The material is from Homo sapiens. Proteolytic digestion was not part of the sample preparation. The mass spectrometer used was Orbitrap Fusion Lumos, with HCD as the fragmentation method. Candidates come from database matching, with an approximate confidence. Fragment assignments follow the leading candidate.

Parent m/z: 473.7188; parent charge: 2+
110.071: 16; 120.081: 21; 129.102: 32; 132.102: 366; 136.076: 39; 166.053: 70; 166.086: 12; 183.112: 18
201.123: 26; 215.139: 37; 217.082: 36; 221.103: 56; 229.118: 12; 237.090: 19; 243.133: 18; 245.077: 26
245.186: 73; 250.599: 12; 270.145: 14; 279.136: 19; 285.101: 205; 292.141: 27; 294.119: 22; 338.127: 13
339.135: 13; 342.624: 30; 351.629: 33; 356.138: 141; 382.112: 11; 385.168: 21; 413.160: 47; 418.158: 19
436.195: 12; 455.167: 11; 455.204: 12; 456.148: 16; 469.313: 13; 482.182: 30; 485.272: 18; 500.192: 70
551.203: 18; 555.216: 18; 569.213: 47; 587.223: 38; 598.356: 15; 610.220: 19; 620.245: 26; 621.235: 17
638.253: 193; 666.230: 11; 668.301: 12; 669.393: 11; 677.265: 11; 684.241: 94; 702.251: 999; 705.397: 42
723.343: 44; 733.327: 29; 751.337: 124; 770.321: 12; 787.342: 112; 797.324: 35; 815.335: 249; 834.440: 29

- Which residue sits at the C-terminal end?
  It is leucine or isoleucine (L/I).

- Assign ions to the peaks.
  y1 +L = 132.10, y2 +L = 245.19, b2 +M(+15.99)H = 285.10, b3 +A = 356.14, b4 +G = 413.16, b5 +S = 500.19, b5(2+) = 250.60, b6 +S = 587.22, b6(2+) = 294.12, b7 +D = 702.25, b7(2+) = 351.63, b8 +L = 815.34, b2-64 = 221.10, b3-64 = 292.14, b3-18 = 338.13, b5-64 = 436.20, b5-18 = 482.18, b6-18 = 569.21, b7-64 = 638.25, b7-18 = 684.24, b7-18(2+) = 342.62, b8-64 = 751.34, b8-18 = 797.32, a4 = 385.17, a8 = 787.34, int. DL-28 = 201.12, int. DL = 229.12, immonium H = 110.07

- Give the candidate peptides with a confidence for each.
  M(+15.99)HAGSSDLL
P(correct): 0.99